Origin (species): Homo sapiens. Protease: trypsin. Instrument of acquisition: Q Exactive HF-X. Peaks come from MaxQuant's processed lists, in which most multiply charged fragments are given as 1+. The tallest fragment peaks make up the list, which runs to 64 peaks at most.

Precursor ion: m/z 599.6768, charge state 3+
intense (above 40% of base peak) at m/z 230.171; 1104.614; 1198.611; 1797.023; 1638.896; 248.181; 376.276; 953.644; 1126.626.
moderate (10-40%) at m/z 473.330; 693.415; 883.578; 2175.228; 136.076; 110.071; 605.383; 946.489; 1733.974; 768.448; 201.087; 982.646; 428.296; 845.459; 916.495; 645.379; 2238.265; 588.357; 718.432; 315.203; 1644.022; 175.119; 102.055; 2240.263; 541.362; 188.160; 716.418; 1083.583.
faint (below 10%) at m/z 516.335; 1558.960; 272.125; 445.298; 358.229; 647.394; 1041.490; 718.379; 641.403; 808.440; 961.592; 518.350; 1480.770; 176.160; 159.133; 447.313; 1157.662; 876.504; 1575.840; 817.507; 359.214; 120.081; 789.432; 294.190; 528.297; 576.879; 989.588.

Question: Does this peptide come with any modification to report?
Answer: Yes. Reportable: a TMT 6/10/11-plex tag on K2 and a TMT 6/10/11-plex tag on K12.

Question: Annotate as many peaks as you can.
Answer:
mz,ion
376.276,y(1) +K(+229.16)
605.383,y(3) +QT
768.448,y(4) +Y
445.298,b(2) +SK(+229.16)
516.335,b(3) +A
645.379,b(4) +E
716.418,b(5) +A
845.459,b(6) +E
916.495,b(7) +A
588.357,y(3)-NH3
294.190,y(3)-H2O^2
1797.023,precursor
102.055,immonium E
136.076,immonium Y
230.171,intact tag

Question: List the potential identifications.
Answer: SK(+229.16)AEAEALYQTK(+229.16) 0.99

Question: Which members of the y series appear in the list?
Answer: y1, y3 and y4.

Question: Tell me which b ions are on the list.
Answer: b2, b3, b4, b5, b6 and b7.

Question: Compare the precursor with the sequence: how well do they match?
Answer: The calculated value is m/z 599.6768, and the resulting error is 0.0 ppm.

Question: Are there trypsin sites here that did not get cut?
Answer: Cleavage did not occur after K2; the total is 1.